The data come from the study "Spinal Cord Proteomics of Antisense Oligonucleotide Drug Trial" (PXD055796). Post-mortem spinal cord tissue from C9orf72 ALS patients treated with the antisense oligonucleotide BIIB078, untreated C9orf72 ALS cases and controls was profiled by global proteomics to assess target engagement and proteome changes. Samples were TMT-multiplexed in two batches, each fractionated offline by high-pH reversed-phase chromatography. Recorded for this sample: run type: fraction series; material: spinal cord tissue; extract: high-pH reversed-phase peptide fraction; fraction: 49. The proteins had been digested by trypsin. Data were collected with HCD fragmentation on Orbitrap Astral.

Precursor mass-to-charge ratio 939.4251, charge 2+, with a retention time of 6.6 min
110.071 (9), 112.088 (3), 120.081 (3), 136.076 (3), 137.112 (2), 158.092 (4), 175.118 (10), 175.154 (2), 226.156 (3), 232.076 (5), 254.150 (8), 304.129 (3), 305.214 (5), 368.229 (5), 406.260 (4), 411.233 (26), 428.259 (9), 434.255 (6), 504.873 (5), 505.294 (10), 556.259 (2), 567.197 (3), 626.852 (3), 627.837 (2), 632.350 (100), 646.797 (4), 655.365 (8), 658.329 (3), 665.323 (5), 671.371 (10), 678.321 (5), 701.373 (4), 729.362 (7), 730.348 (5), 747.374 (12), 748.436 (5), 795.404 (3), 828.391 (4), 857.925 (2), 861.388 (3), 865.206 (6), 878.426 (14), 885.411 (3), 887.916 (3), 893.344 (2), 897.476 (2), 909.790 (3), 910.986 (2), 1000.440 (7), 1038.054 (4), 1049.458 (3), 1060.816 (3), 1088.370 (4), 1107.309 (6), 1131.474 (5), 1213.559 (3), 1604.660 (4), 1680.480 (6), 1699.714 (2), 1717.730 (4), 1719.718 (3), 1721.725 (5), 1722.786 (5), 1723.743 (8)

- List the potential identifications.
  [TMTpro]-EAC[Carbamidomethyl]YGDMDGFPGVR - 0.99

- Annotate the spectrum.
  175.12 y1 +R
428.26 y4 +PGV
632.35 y6 +GF
747.37 y7 +D
878.43 y8 +M
434.26 b1 +[TMTpro]-E
505.29 b2 +A
665.32 b3 +C[Carbamidomethyl]
828.39 b4 +Y
885.41 b5 +G
1000.44 b6 +D
1131.47 b7 +M
1604.66 b12
158.09 y1-17
411.23 y4-17
729.36 y7-18
730.35 y7-17
861.39 y8-17
406.26 a1
232.08 AC[Carbamidomethyl] internal
254.15 PGV internal
112.09 imm R-17
120.08 imm F
136.08 imm Y
305.21 whole tag

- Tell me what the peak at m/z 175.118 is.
  m/z 175.118 = y1; the last residue (R), charge 1+.

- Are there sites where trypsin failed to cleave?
  No.

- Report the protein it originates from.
  Brevican core protein (BCAN, Q96GW7), residues 222 to 235.

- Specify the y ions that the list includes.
  y1, y4, y6, y7 and y8.